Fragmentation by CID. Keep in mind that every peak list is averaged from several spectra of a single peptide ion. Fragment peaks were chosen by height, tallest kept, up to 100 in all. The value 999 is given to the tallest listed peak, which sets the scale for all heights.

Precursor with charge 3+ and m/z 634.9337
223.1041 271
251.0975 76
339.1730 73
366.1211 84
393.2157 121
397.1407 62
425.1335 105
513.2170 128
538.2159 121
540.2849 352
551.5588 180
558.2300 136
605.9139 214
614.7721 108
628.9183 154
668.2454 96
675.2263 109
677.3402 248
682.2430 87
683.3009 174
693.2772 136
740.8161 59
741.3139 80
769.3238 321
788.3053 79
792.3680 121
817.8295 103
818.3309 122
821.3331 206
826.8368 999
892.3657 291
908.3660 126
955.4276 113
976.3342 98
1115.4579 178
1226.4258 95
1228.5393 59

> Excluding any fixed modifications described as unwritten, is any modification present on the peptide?
Yes, as follows: carbamidomethylation on C8.

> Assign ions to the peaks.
[(223.1041, "a2+"), (251.0975, "b2+"), (339.1730, "y5++"), (366.1211, "b3+"), (393.2157, "y3+"), (425.1335, "int DGDH"), (513.2170, "y12+++"), (540.2849, "y4+"), (551.5588, "y13+++"), (558.2300, "y8++"), (605.9139, "y14+++"), (614.7721, "y9++"), (628.9183, "prec-H2O+++"), (675.2263, "b6+"), (677.3402, "y5+"), (682.2430, "b11++"), (683.3009, "y10++"), (740.8161, "y11++"), (741.3139, "y11++ M+1"), (769.3238, "y12++"), (788.3053, "b7+"), (792.3680, "y6+"), (817.8295, "y13-H2O++"), (818.3309, "y13-NH3++"), (826.8368, "y13++"), (908.3660, "y14++"), (955.4276, "y7+"), (1115.4579, "y8+"), (1226.4258, "b10+"), (1228.5393, "y9+")]

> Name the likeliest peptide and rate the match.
{"SYDGDHIC[Carbamidomethyl]YDHFAFR": 0.99}